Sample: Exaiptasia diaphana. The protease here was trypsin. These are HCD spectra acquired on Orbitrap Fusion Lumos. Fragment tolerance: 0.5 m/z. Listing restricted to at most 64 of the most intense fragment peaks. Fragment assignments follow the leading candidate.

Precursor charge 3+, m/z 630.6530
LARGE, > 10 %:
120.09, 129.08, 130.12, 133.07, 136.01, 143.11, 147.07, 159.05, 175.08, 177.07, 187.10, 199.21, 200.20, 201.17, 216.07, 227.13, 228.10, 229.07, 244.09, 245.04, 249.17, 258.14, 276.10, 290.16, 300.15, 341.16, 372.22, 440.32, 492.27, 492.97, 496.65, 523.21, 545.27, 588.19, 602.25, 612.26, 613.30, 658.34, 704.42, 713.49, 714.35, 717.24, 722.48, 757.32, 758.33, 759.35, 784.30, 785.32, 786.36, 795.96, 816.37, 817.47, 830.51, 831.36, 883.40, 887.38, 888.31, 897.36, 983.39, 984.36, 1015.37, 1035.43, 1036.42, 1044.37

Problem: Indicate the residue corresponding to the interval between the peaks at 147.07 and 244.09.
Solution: It works out to 97.02, which fits proline (P) (residue mass 97.05).

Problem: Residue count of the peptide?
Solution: 17 residues long.

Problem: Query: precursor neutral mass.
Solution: Neutral mass = 3 × (m/z − 1.00728) = 1888.937 Da.

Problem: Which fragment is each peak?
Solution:
mz,ion
147.07,y1
244.09,y2
372.22,y3
588.19,y5
717.24,y6
830.51,y7
887.38,y8
1015.37,y10
658.34,y12(2+)
722.48,y13(2+)
795.96,y14(2+)
888.31,y16(2+)
187.10,b2
300.15,b3
129.08,y1-H2O
713.49,y13-H2O(2+)
120.09,immonium F
159.05,immonium W

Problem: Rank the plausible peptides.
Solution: DAIFQNWGAGLESEKPK
Certainty: 0.99

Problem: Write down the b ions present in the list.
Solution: b2 and b3.